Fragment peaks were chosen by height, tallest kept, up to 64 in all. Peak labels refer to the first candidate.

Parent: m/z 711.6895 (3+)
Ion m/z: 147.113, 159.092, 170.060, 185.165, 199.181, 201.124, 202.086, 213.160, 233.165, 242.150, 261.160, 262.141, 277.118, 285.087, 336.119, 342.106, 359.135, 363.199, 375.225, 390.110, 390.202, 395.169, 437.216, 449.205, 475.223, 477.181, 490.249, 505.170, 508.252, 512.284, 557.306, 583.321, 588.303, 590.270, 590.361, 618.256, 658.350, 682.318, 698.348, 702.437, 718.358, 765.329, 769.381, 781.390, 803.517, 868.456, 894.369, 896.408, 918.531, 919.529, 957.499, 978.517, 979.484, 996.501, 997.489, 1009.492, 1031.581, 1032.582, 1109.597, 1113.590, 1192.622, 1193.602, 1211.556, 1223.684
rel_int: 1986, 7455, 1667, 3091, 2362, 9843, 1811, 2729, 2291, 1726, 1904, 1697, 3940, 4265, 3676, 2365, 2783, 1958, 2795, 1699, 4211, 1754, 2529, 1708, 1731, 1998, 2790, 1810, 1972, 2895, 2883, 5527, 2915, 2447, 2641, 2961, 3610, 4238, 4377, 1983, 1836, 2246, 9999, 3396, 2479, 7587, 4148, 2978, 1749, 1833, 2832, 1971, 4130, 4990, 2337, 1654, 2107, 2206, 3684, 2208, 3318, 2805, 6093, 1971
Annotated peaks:
- y1 +K, 147.113
- y2 +D, 262.141
- y3 +L, 375.225
- y4 +H, 512.284
- y5 +A, 583.321
- y6 +D, 698.348
- y7 +A, 769.381
- y8 +V, 868.456
- y9 +Q, 996.501
- y10 +L, 1109.597
- b3 +WDG, 359.135
- y9-NH3, 979.484
- y9-NH3++, 490.249
- internal DGY, 336.119
- internal LFE, 390.202
- internal ADAH, 395.169
- internal DAHL, 437.216
- internal DGYL, 449.205
- Imm-W, 159.092
Interpretation: WDGYLFELLQVADAHLDK - fairly high, 90%
Modifications: none; Chemical formula: C100H145N23O29; Error: -5.2 ppm; Cleavages seen: 11 of 17; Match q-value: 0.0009; Observed mass: 2132.047 Da; Residues the ladder does not order: W1-G3, Y4-L8

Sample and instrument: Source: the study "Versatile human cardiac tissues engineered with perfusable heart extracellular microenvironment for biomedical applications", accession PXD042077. This one is from Sus scrofa domesticus. Decellularized porcine heart extracellular matrix (HEM) hydrogel, used as a scaffold for engineered human cardiac tissues, was profiled by bottom-up proteomics. The design tests reproducibility across production batches from one donor (A#1–A#3) and across different donor hearts (A, B, C). Experimental condition: material: decellularized heart extracellular matrix hydrogel. Cleavage enzyme: trypsin. Fragmentation was carried out by HCD, with Q Exactive HF as the instrument.